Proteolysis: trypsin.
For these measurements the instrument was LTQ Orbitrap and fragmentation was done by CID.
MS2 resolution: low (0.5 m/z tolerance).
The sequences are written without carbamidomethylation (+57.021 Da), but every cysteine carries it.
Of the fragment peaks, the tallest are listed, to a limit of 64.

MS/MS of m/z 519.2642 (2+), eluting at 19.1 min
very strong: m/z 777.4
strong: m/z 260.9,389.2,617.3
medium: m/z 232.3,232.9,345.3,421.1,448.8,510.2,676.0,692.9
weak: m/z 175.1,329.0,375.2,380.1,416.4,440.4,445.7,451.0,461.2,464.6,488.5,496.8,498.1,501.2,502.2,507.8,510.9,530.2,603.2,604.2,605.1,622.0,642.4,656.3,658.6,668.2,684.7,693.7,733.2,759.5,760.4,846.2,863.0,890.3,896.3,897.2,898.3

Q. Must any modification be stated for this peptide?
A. No, none to report.

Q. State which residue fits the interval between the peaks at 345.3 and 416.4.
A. Observed 71.1, residue mass 71.0, matched to alanine (A).

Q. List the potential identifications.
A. FICSNAGLR [0.99]

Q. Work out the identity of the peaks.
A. 232.9 [a2] | 260.9 [b2] | 345.3 [y3] | 389.2 [y7^2] | 416.4 [y4] | 421.1 [b3] | 445.7 [y8^2] | 510.2 [parent-H2O^2] | 530.2 [y5] | 604.2 [b5-H2O] | 605.1 [b5-H2O+i] | 617.3 [y6] | 759.5 [y7-H2O] | 760.4 [y7-H2O+i] | 777.4 [y7] | 846.2 [b8-NH3]

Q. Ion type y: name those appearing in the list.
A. y3, y4, y5, y6, y7 and y8.

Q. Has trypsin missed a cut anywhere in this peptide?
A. Missed sites: 0.

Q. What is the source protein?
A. Type II and III secretion system protein (Amuc_1098, B2UR39), residues 393 to 401.